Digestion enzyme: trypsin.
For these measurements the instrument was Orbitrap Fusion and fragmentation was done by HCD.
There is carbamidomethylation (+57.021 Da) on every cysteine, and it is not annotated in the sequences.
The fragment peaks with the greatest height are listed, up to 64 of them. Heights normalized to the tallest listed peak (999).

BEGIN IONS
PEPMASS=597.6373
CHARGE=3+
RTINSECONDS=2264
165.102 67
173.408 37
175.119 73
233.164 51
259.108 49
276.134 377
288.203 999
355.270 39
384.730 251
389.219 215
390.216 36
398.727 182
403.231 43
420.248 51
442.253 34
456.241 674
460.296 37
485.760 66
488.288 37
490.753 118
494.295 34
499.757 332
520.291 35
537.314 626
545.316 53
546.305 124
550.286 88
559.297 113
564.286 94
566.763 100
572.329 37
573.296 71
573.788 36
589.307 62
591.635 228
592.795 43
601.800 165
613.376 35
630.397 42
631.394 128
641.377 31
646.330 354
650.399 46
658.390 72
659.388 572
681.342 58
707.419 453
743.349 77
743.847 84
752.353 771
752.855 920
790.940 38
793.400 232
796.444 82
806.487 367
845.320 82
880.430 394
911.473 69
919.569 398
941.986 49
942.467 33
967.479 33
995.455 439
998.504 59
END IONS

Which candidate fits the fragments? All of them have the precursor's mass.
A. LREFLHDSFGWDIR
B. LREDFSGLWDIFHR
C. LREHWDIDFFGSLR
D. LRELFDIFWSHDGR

Option: A; peptide: LREFLHDSFGWDIR.

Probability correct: 0.99
Annotation:
- y1, 175.119
- y2, 288.203
- b6-NH3^2, 390.216
- b6^2, 398.727
- y3, 403.231
- b7^2, 456.241
- b8-H2O^2, 490.753
- b8^2, 499.757
- b4, 546.305
- b9-H2O^2, 564.286
- y9^2, 566.763
- b9^2, 573.296
- y4, 589.307
- precursor-H2O^3, 591.635
- b10-H2O^2, 592.795
- b10^2, 601.800
- a5, 631.394
- b5-H2O, 641.377
- y5, 646.330
- b5, 659.388
- b12-H2O^2, 743.349
- b12-NH3^2, 743.847
- b12^2, 752.353
- b12^2 isotope, 752.855
- y6, 793.400
- b6, 796.444
- y7, 880.430
- b7, 911.473
- y8, 995.455
- b8, 998.504
Apparently also in the isolation window: FQLVGIPPAPR (2+), giving b2 276.134, b3 389.219, b4 488.288, y5 537.314, y6 650.399, b6 658.390, y7 707.419, y8 806.487, y9 919.569